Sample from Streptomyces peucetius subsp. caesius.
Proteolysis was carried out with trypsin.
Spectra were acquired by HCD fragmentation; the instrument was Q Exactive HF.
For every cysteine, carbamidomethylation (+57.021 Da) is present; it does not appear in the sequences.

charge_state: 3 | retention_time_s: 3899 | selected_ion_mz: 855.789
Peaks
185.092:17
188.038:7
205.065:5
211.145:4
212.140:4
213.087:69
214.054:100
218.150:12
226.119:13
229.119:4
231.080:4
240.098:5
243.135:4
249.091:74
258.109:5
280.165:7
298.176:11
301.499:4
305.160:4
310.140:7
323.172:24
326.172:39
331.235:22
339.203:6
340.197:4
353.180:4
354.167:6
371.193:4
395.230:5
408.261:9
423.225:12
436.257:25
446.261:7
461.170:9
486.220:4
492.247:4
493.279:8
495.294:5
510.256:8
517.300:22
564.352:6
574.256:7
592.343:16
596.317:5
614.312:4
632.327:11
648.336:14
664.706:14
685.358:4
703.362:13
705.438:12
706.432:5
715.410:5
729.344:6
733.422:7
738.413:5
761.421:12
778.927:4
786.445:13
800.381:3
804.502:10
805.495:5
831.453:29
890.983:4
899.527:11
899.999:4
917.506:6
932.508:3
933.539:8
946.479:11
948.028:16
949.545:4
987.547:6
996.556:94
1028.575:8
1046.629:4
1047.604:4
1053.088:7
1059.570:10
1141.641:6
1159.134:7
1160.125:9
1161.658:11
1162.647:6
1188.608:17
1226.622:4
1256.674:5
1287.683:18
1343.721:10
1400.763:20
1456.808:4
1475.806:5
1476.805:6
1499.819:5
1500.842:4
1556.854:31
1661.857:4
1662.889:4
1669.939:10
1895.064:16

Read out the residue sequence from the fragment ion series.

For precursor m/z 855.789 and charge 3+: neutral mass 2564.345 Da.

y series from the C-terminal end, starting value H2O + H+ (19.018):
y2 218.150: +199.132 = a gap (could be A + K, in either order)
y3 331.235: +113.085 = L/I
y4 446.261: +115.026 = D
y5 517.300: +71.039 = A
y6 632.327: +115.027 = D
y7 703.362: +71.035 = A
y8 831.453: +128.091 = K
y9 946.479: +115.026 = D
y10 1059.570: +113.091 = L/I
y11 1188.608: +129.038 = E
y12 1287.683: +99.075 = V
y13 1400.763: +113.080 = L/I
y14 1499.819: +99.056 = V
y15 1556.854: +57.035 = G
y16 1669.939: +113.085 = L/I
y18 1895.064: +225.125 = a gap (could be P + Q, in either order)
Last y -> MH+ (whole peptide): 670.29 = an open gap

b series, reading in from the N-terminus, initial value a proton (1.007):
b2 249.091: +248.084 = a gap (could be M(+15.99) + T, in either order)
b4 461.170: +212.079 = a gap (could be D + P, in either order)
b5 574.256: +113.086 = L/I

Across the two ladders, b 574.256 to the complement of y 1895.064: 97.04 = P

Partial sequence: [248.084 Da][212.079 Da]LP[225.125 Da]LGVLVELDKADADL[199.132 Da]. Each L may be isoleucine.

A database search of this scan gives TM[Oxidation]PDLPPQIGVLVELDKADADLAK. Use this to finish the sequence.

TM[Oxidation] accounts for the 248.084 gap (calc. 248.083).
PD accounts for the 212.079 gap (calc. 212.080).
PQ accounts for the 225.125 gap (calc. 225.111).
AK accounts for the 199.132 gap (calc. 199.132).
Calculated mass 2564.341 Da; observed 2564.345 Da.

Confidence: 0.99
Peak identities:
185.092,b2-CH4SO
211.145,int. LP
213.087,int. PD
218.150,y2
226.119,int. PQ
229.119,int. DL
231.080,b2-H2O
243.135,int. EL
249.091,b2
258.109,int. ADA
323.172,int. PPQ
326.172,int. PDL
331.235,y3
339.203,int. PQI
371.193,int. ADLA
423.225,int. PDLP
436.257,int. LPPQ
446.261,y4
461.170,b4
493.279,int. PPQIG
495.294,int. PQIGV
510.256,b5-CH4SO
517.300,y5
574.256,b5
592.343,int. PPQIGV
614.312,y6-H2O
632.327,y6
648.336,int. PDLPPQ
685.358,y7-H2O
703.362,y7
778.927,y15(2+)
831.453,y8
890.983,y17-NH3(2+)
946.479,y9
948.028,y18(2+)
987.547,y19-H2O(2+)
996.556,y19(2+)
1053.088,y20(2+)
1059.570,y10
1159.134,y22(2+)
1188.608,y11
1287.683,y12
1400.763,y13
1499.819,y14
1556.854,y15
1669.939,y16
1895.064,y18